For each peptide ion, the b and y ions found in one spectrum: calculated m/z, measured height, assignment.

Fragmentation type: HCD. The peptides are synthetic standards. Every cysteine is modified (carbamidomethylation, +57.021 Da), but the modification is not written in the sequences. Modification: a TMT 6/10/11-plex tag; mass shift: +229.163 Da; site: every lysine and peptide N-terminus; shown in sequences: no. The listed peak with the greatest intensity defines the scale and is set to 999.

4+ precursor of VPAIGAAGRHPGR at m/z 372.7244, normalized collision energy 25
165.10 20 y3(2+)
175.12 50 y1
274.49 20 y8(3+)
293.49 60 y9(3+)
329.19 40 y3
329.24 190 b1
331.19 20 y10(3+)
340.19 30 y6(2+)
375.71 120 y7(2+)
411.23 110 y8(2+)
426.29 20 b2
439.74 999 y9(2+)
466.25 30 y4
496.28 120 y10(2+)
497.33 559 b3
531.80 20 y11(2+)
610.41 30 b4
667.43 30 b5

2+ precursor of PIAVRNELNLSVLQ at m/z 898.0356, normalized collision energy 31
147.08 310 y1
260.16 330 y2
359.23 40 y3
440.31 60 b2
446.26 30 y4
505.30 50 b7(2+)
511.34 40 b3
610.41 30 b4
618.87 150 b9(2+)
675.41 260 b10(2+)
718.92 999 b11(2+)
768.46 879 b12(2+)
825.00 949 b13(2+)
1009.60 50 b7
1122.68 30 b8
1185.66 40 y10
1236.73 50 b9
1284.73 30 y11
1349.81 50 b10
1355.76 50 y12
1436.84 110 b11
1535.91 120 b12
1648.99 50 b13

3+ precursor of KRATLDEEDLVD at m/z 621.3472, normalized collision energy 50
134.04 70 y1
233.11 120 y2
294.22 30 b1(2+)
372.27 100 b2(2+)
458.31 70 b4(2+)
514.85 110 b5(2+)
572.37 999 b6(2+)
587.43 40 b1
636.89 160 b7(2+)
701.41 130 b8(2+)
758.92 210 b9(2+)
915.61 20 b4
1143.72 20 b6

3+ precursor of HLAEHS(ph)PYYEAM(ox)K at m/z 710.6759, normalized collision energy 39
262.16 20 y2(2+)
276.18 20 b3(2+)
340.70 60 b4(2+)
367.23 549 b1
376.28 589 y1
409.23 220 b5(2+)
480.31 470 b2
523.31 170 y2
541.26 30 b7(2+)
551.35 579 b3
594.35 420 y3
622.79 110 b8(2+)
680.39 999 b4
723.39 320 y4
768.84 40 b10(2+)
817.45 220 b5
886.45 639 y5
1146.57 60 y7

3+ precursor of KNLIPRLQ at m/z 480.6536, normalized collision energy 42
147.08 220 y1
257.16 10 y4(2+)
260.16 100 y2
294.22 110 b1(2+)
351.24 509 b2(2+)
407.78 999 b3(2+)
416.26 30 y3
464.32 619 b4(2+)
512.85 110 b5(2+)
513.31 370 y4
587.43 20 b1
626.40 90 y5
701.47 40 b2
739.48 50 y6
814.56 50 b3
853.53 110 y7
927.64 50 b4

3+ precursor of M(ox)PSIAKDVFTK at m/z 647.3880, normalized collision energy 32
376.28 100 y1
377.21 260 b1
477.32 100 y2
551.84 30 b6(2+)
598.38 50 y6(2+)
609.35 190 b7(2+)
624.39 140 y3
633.89 90 y7(2+)
658.89 40 b8(2+)
690.44 90 y8(2+)
723.46 250 y4
732.42 40 b9(2+)
733.95 30 y9(2+)
782.48 999 y10(2+)
838.49 90 y5
1564.88 30 b10

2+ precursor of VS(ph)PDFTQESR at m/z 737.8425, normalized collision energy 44
175.12 729 y1
262.15 999 y2
329.24 579 b1
391.19 90 y3
519.25 80 y4
620.30 100 y5
708.32 60 b4
767.37 509 y6
882.40 50 y7
979.45 150 y8

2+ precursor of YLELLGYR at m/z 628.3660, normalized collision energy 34
175.12 779 y1
338.18 50 y2
393.23 450 b1
395.20 130 y3
506.32 280 b2
508.29 120 y4
621.37 529 y5
635.36 969 b3
748.44 999 b4
750.41 250 y6
861.53 529 b5
863.50 549 y7
918.55 829 b6
1081.61 250 b7

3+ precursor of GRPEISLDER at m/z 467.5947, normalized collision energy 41
175.12 430 y1
222.15 80 b2(2+)
287.19 20 b1
304.16 999 y2
335.20 170 b4(2+)
391.74 50 b5(2+)
419.19 50 y3
435.26 160 b6(2+)
443.29 10 b2
491.80 50 b7(2+)
532.27 40 y4
549.31 420 b8(2+)
619.30 180 y5
669.39 10 b4
732.39 80 y6
861.43 20 y7
869.50 50 b6
958.48 80 y8

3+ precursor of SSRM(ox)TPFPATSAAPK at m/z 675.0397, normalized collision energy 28
237.17 120 y2(2+)
272.69 30 y3(2+)
376.28 60 y1
402.24 100 y6(2+)
404.71 40 b5(2+)
473.33 999 y2
486.29 160 y8(2+)
526.77 190 b7(2+)
544.37 310 y3
575.30 80 b8(2+)
610.82 140 b9(2+)
615.40 200 y4
661.34 220 b10(2+)
702.43 230 y5
704.86 200 b11(2+)
740.38 290 b12(2+)
775.90 460 b13(2+)
803.48 130 y6
874.52 50 y7
971.57 90 y8
1052.54 60 b7
1215.69 40 y10

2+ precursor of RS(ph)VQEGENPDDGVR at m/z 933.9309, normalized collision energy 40
175.12 280 y1
274.19 10 y2
331.21 999 y3
386.27 150 b1
446.24 340 y4
544.24 20 y10(2+)
658.32 70 y6
772.36 50 y7
958.42 60 y9
1087.47 10 y10
1215.52 20 y11
1314.59 20 y12
1421.63 20 b10

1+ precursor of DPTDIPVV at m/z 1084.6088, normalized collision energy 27
314.21 40 y3
345.20 160 b1
543.30 30 b3
658.32 879 b4
740.42 60 y7
771.41 999 b5
868.46 40 b6
967.53 110 b7

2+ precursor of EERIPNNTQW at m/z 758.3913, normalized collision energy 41
205.10 250 y1
333.16 71 y2
359.21 714 b1
427.75 107 b5(2+)
484.77 464 b6(2+)
488.26 678 b2
541.79 642 b7(2+)
592.32 357 b8(2+)
644.36 999 b3
656.35 285 b9(2+)
757.44 178 b4
759.34 321 y6
968.54 250 b6
1028.53 250 y8
1082.58 285 b7
1157.57 500 y9
1183.63 107 b8